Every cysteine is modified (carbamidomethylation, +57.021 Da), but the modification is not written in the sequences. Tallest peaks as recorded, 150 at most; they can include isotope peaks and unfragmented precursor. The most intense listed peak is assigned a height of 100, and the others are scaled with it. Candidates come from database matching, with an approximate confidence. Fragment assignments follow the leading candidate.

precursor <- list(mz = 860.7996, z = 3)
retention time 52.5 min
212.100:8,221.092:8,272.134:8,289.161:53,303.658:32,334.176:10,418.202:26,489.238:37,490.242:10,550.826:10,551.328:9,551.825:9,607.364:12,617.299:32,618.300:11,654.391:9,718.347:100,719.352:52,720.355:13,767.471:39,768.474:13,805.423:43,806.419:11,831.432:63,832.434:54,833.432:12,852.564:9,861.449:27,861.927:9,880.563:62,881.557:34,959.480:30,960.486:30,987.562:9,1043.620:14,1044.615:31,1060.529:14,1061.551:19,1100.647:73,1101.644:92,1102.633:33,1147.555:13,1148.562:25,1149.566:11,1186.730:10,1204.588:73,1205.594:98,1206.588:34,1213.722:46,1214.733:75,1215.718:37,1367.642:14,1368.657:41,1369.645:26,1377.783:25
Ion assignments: 718.347 y(6); 1205.594 y(11) iso1; 1101.644 b(10) iso1; 1204.588 y(11); 1100.647 b(10); 831.432 y(7); 880.563 b(8); 832.434 y(7) iso1; 289.161 y(2); 719.352 y(6) iso1; 1213.722 b(11); 767.471 b(7); 1206.588 y(11) iso2; 959.480 y(8); 960.486 y(8) iso1; 1060.529 y(9); 1367.642 y(12); 1043.620 b(9); 1147.555 y(10); 768.474 b(7) iso1; 720.355 y(6) iso2; 607.364 b(11)^2; 833.432 y(7) iso2; 334.176 internal-LYG; 550.826 b(10)^2; 654.391 b(6); 551.825 b(10)^2 iso2; 852.564 a(8); 551.328 b(10)^2 iso1; 272.134 y(2)-17; 221.092 internal-YG
Candidates:
1. ISRPTVLLYGLYGSTQLSRADNR, firm, 99%
Calculated mass: 2579.3820 Da; Precursor mass error: -1.9 ppm; Matched intensity: 63%; Cleavages seen: 13 of 22; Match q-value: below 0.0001; Protein match: Uncharacterized protein (WI38_02900, A0A102LMR6); Precursor neutral mass: 2579.377 Da; Residues whose order the peaks leave open: I1-V6, S18-D21, N22-R23

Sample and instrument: Source organism: Burkholderia sp. H5.7(2011). The sample: strain: SRS-46; genome: SAMN08567954; material: cells; treatment: uranyl nitrate; dose: 1000 µM uranium; time: 1 day; medium: 4 M medium with 0.04% yeast extract. Protease: trypsin. The mass spectrometer was Q Exactive.